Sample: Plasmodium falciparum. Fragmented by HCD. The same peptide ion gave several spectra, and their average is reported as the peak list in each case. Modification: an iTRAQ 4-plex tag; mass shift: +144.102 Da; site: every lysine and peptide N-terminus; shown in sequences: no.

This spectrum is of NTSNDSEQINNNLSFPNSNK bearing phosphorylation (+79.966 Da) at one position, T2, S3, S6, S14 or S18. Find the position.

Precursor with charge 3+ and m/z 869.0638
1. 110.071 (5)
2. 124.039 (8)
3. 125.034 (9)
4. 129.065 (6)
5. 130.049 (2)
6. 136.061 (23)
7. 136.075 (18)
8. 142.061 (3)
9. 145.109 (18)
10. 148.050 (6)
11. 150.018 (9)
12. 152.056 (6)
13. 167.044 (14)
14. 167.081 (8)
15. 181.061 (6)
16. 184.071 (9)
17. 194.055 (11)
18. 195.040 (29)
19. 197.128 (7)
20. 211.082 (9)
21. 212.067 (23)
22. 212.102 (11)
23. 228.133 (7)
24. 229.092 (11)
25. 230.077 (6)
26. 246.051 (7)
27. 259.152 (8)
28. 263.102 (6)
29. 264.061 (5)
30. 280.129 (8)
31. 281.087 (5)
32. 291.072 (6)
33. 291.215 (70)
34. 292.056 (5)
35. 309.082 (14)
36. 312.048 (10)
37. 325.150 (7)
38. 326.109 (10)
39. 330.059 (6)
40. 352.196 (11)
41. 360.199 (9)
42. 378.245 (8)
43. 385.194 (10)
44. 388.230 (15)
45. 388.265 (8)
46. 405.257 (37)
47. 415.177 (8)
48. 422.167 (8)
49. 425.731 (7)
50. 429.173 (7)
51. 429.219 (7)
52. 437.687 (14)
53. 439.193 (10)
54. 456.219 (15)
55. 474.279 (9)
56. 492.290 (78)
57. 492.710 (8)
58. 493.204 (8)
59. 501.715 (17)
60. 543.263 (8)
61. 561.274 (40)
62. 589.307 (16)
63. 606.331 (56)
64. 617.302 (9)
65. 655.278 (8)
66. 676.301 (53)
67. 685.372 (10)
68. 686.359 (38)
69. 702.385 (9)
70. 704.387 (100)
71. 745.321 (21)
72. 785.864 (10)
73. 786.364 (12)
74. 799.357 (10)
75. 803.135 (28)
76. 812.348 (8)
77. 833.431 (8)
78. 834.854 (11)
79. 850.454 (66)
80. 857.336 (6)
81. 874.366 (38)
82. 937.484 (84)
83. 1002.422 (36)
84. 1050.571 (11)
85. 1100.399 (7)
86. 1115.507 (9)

Localization to S6 is in line with b4 at 561.274 and b5 at 676.301; localization to S3 is not. The ion evidence from b2 at 360.199, b4 at 561.274 and b5 at 676.301 matches a modified S6 and not a modification on T2. There is a fit between y7 at 937.484, y8 at 1050.571 and b8 at 1100.399 and S6, and none between y7 at 937.484, y8 at 1050.571 and b8 at 1100.399 and S14. The site turns out to be S6: NTSNDS[+79.9663]EQINNNLSFPNSNK.

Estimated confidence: 99%
Fragment ions: 145.109 intact tag, 212.102 internal PN, 228.133 internal IN, 229.092 internal NN, 230.077 internal ND, 259.152 b1, 291.215 y1, 352.196 y5^2+, 360.199 b2, 388.230 y2-17, 405.257 y2, 425.731 y6^2+, 429.219 b3-18, 456.219 internal INNN, 474.279 y3-18, 492.290 y3, 543.263 b4-18, 561.274 b4, 589.307 y4-17, 606.331 y4, 676.301 b5, 685.372 y5-18, 686.359 y5-17, 745.321 b6-98, 833.431 y6-17, 850.454 y6, 874.366 b7-98, 937.484 y7, 1002.422 b8-98, 1050.571 y8, 1100.399 b8, 1115.507 b9-98